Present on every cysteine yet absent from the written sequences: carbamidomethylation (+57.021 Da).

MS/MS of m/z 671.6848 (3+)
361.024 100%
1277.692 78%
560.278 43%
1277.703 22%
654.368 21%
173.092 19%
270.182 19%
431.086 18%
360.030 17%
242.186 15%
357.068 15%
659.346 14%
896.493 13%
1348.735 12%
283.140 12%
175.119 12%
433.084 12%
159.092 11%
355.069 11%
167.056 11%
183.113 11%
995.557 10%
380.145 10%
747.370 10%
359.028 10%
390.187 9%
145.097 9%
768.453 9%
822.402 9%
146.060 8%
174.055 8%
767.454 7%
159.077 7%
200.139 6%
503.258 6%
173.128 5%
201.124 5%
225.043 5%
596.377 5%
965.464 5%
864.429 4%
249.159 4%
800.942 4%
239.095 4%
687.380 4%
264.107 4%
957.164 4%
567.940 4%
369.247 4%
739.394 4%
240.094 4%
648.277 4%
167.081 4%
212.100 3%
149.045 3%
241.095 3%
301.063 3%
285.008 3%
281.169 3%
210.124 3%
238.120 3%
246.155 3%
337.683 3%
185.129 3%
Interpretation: TAISEYAPGQVEITLQHR, 0.99
Chemical formula: C88H141N25O29
Theoretical neutral mass: 2012.0327 Da
Precursor mass error: -0.1 ppm
Share of listed intensity explained: 29%
Backbone bonds with an ion: 9 of 17
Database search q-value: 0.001
Order not shown by the fragments: T1-A2, S4-Y6, P8-Q10, T14-H17
Fragment assignments: 145.097 -> a2, 173.092 -> b2, 175.119 -> y1, 283.140 -> internal PGQ, 380.145 -> internal SEY, 654.368 -> y5, 767.454 -> y6, 864.429 -> y15^2, 896.493 -> y7, 995.557 -> y8, 1277.692 -> y11, 1348.735 -> y12

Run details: Source species: Pseudomonas aeruginosa BWHPSA046. The sample: strain: PAO1; material: total cell lysate; extract: streptavidin enrichment of desthiobiotin-clicked proteins. Proteins were subjected to digestion with trypsin. Analysis was carried out on Q Exactive Plus. Multiply charged fragments may be listed at their singly charged m/z, since the data were charge-deconvoluted.